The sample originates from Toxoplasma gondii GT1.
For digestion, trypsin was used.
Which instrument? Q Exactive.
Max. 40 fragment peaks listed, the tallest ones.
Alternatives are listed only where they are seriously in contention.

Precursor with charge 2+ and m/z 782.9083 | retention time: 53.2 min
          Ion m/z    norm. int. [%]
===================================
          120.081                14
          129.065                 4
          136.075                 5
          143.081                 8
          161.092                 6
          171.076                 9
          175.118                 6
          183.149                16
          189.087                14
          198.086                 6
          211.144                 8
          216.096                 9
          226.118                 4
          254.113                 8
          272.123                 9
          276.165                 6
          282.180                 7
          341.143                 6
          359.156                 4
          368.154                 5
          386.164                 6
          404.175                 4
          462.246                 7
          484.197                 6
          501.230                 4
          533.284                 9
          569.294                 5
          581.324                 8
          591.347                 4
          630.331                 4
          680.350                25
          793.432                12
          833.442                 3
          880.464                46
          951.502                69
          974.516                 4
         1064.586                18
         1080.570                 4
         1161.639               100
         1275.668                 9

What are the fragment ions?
{"y1+": 175.118, "y2+": 276.165, "y3+": 462.246, "y4+": 533.284, "y5+": 680.350, "y6+": 793.432, "y7+": 880.464, "y8+": 951.502, "y9+": 1064.586, "y10+": 1161.639, "y10++": 581.324, "y11+": 1275.668, "b2+": 189.087, "b4+": 404.175, "b5+": 501.230, "b2-H2O+": 171.076, "b3-H2O+": 272.123, "b4-H2O+": 386.164, "b5-NH3+": 484.197, "a2+": 161.092, "internal PI-CO": 183.149, "internal TN-H2O": 198.086, "internal PI": 211.144, "internal TN": 216.096, "internal PIA": 282.180, "immonium F": 120.081}

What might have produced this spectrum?
  TSTNPIASIFAWTR | 99%

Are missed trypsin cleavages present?
No missed cleavages.

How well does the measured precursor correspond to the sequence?
Referenced to the computed m/z of 782.9095, the error is -1.6 ppm.

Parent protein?
isocitrate dehydrogenase (NADP(+)) (TGGT1_313140, S7W894), residues 495 to 508.

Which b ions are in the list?
b2, b4 and b5.